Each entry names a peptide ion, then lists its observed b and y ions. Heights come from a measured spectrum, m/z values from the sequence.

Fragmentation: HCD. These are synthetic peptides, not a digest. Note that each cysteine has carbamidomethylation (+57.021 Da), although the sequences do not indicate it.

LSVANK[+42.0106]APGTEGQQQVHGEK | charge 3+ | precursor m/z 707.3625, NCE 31
147.113	3	y1
201.123	12	b2
285.156	15	y5++
300.192	4	b3
333.177	11	y3
371.229	1	b4
470.236	12	y4
485.272	4	b5
505.754	2	y9++
569.304	6	y5
570.276	4	y10++
620.799	3	y11++
649.310	5	y12++
655.377	5	b6
697.363	4	y6
697.837	100	y13++
726.414	2	b7
733.355	47	y14++
818.408	9	y15++
825.421	5	y7
875.429	8	y16++
910.948	11	y17++
953.480	1	y8
960.482	4	y18++
1003.998	1	y19++
1010.501	13	y9
1139.544	5	y10
1240.592	2	y11
1297.613	4	y12
1394.666	43	y13
1465.703	5	y14

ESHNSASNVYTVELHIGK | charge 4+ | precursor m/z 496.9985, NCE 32
147.113	14	y1
204.134	24	y2
227.642	2	y4++
278.112	2	b5++
284.184	4	y5++
313.630	3	b6++
317.218	23	y3
348.706	5	y6++
353.866	5	y9+++
354.141	6	b3
357.146	2	b7++
398.240	25	y7++
414.168	11	b8++
448.764	41	y8++
454.277	30	y4
463.702	5	b9++
468.184	8	b4
530.295	32	y9++
555.216	13	b5
567.361	35	y5
579.830	4	y10++
626.253	19	b6
680.367	3	y12++
696.404	100	y6
713.285	16	b7
795.472	60	y7
827.328	52	b8
896.520	47	y8
926.396	12	b9
1059.583	14	y9
1158.652	2	y10

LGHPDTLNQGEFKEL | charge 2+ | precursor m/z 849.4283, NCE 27
261.145	2	y2
308.172	100	b3
389.239	16	y3
405.224	4	b4
488.746	1	b9++
517.257	2	b10++
520.251	8	b5
536.308	12	y4
581.778	6	b11++
621.299	3	b6
655.312	2	b12++
665.350	1	y5
695.846	12	y12++
719.360	8	b13++
722.372	7	y6
734.383	7	b7
764.376	35	y13++
783.881	49	b14++
792.886	12	y14++
848.426	7	b8
850.430	3	y7
964.473	7	y8
976.485	9	b9
1033.506	4	b10
1077.557	3	y9
1162.549	27	b11
1178.605	6	y10
1293.632	5	y11
1309.617	24	b12
1390.685	66	y12
1437.712	3	b13

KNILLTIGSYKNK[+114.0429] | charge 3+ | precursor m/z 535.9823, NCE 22
261.156	10	y1
333.682	6	y4++
342.226	9	b6++
356.229	3	b3
375.199	7	y2
377.198	17	y5++
398.768	6	b7++
405.709	37	y6++
427.279	14	b8++
462.251	25	y7++
469.313	6	b4
503.294	16	y3
512.775	8	y8++
569.317	4	y9++
582.397	26	b5
673.396	13	b12++
682.401	10	y11++
683.445	82	b6
739.422	6	y12++
753.389	45	y5
796.529	21	b7
810.410	100	y6
853.551	12	b8
923.495	9	y7
1024.542	3	y8

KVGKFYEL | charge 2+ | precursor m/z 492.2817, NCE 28
132.102	28	y1
228.171	11	b2
261.145	9	y2
285.192	9	b3
362.213	3	b6++
413.287	9	b4
424.208	6	y3
426.734	33	b7++
560.355	6	b5
571.276	6	y4
699.371	5	y5
723.419	19	b6
756.393	100	y6
852.461	30	b7
855.461	75	y7

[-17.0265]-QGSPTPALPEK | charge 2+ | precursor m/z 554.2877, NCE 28
147.113	13	y1
256.093	1	b3
327.695	8	y6++
353.146	3	b4
373.208	58	y3
378.219	1	y7++
426.745	16	y8++
454.193	26	b5
470.261	3	y9++
486.292	10	y4
557.329	5	y5
622.283	11	b7
654.382	100	y6
735.367	2	b8
755.430	7	y7

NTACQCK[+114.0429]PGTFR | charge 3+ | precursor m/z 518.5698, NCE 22
175.119	1	y1
216.098	24	b2
287.135	3	b3
289.158	20	y5++
322.187	2	y2
410.227	7	y6++
447.166	2	b4
480.257	5	y4
489.200	10	b7++
490.243	5	y7++
554.272	7	y8++
575.224	3	b5
577.309	100	y5
616.761	2	b10++
634.287	32	y9++
669.806	89	y10++
720.330	12	y11++
735.255	6	b6
819.447	4	y6
977.393	2	b7
979.478	3	y7

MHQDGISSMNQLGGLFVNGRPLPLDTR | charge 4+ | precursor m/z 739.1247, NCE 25
269.107	3	b2
276.167	18	y2
397.165	2	b3
512.192	1	b4
551.226	5	b10++
569.820	3	y10++
575.665	1	y16+++
615.255	21	b11++
619.354	5	y11++
656.366	2	y18+++
671.798	8	b12++
682.298	11	b6
692.888	11	y12++
749.430	4	y13++
769.330	4	b7
777.941	14	y14++
806.452	100	y15++
811.467	2	y7
856.362	4	b8
862.994	27	y16++
927.023	6	y17++
984.045	6	y18++
987.402	4	b9
1101.445	3	b10
1229.504	3	b11